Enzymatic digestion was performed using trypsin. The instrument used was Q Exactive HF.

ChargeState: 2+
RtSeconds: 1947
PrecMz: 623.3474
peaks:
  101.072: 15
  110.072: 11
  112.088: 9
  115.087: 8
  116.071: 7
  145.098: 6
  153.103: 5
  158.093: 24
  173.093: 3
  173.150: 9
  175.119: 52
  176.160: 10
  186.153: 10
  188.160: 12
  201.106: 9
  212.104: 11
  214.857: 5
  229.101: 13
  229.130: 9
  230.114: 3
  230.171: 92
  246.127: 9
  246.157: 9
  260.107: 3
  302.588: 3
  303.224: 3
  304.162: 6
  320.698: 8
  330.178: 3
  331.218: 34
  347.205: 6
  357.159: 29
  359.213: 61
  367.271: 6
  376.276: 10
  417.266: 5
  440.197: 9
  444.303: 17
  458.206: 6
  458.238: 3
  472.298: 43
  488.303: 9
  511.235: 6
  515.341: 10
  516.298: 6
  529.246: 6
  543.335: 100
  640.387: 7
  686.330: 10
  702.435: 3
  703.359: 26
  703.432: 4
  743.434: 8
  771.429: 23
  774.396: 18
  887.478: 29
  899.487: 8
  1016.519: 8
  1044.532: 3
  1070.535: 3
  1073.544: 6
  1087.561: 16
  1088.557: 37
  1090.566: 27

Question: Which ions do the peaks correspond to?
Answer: 175.12 y1, 246.16 y2, 347.21 y3, 703.36 y6, 774.40 y7, 887.48 y8, 359.21 b1, 472.30 b2, 543.34 b3, 640.39 b4, 771.43 b5, 899.49 b6, 158.09 y1-NH3, 229.13 y2-NH3, 330.18 y3-NH3, 458.24 y4-NH3, 686.33 y6-NH3, 331.22 a1, 444.30 a2, 515.34 a3, 743.43 a5, 145.10 int(TA-CO), 173.09 int(TA), 201.11 int(PM-CO), 212.10 int(QT-H2O), 229.10 int(PM), 230.11 int(QT), 260.11 int(MQ), 357.16 int(PMQ), 458.21 int(PMQT), 529.25 int(PMQTA), 101.07 immonium Q, 112.09 immonium R-NH3, 230.17 whole tag

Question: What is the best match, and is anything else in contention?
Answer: (+229.16)-ELAPMQTAR - 99%

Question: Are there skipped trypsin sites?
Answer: Zero missed sites.

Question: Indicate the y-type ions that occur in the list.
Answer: y1, y2, y3, y6, y7 and y8.

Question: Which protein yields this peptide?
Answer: Kelch-like protein 40 (Klhl40, Q9D783), residues 492 to 500.

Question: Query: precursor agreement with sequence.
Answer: The m/z calculates to 623.3448, so the error is +4.2 ppm.